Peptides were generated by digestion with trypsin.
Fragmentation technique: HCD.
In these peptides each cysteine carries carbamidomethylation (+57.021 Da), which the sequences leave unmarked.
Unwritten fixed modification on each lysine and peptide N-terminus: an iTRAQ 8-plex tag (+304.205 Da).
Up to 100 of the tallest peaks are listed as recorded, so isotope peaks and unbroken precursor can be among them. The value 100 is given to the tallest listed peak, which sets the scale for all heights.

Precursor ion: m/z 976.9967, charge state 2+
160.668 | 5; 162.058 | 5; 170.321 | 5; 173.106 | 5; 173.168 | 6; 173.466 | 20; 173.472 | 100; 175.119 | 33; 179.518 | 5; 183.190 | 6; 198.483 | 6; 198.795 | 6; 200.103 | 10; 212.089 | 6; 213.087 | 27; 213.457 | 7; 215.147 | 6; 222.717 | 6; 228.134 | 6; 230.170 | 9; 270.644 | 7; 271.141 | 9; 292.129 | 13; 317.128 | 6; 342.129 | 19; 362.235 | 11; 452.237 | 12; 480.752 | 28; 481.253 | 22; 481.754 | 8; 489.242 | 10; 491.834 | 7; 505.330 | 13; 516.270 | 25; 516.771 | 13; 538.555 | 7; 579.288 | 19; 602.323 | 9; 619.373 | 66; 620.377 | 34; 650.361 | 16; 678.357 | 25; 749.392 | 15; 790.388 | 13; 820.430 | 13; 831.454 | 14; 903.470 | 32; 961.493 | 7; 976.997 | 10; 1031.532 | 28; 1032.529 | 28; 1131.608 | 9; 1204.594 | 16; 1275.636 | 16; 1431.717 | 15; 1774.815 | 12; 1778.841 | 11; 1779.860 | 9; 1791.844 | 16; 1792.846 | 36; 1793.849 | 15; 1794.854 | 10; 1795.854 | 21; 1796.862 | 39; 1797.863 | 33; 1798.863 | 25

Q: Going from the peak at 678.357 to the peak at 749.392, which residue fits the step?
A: They sit 71.035 apart, and that matches alanine (A) (residue mass 71.037).

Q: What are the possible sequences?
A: GCGVAATELGMLAGADR
ID confidence: 0.99

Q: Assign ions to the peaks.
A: 175.119 y1, 903.470 y9, 678.357 b4, 579.288 b3, 1275.636 y13, 650.361 a4, 1204.594 y12, 749.392 b5, 1431.717 y15, 790.388 y8, 820.430 b6, 452.237 y9(2+), 362.235 b1, 200.103 int. AGA, 976.997 prec(2+), 489.242 y5, 602.323 y6, 317.128 int. CGV, 228.134 int. GVA

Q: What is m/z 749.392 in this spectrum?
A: The annotation at m/z 749.392 is b5, which stands for the first 5 residues (GCGVA), charge 1+.

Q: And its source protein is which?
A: 2-isopropylmalate synthase 2, mitochondrial (LEU9, Q12166), residues 280 to 296; it is shared, with other genes numbering 1.

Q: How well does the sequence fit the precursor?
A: Theory gives m/z 976.9954; the error is then +1.3 ppm.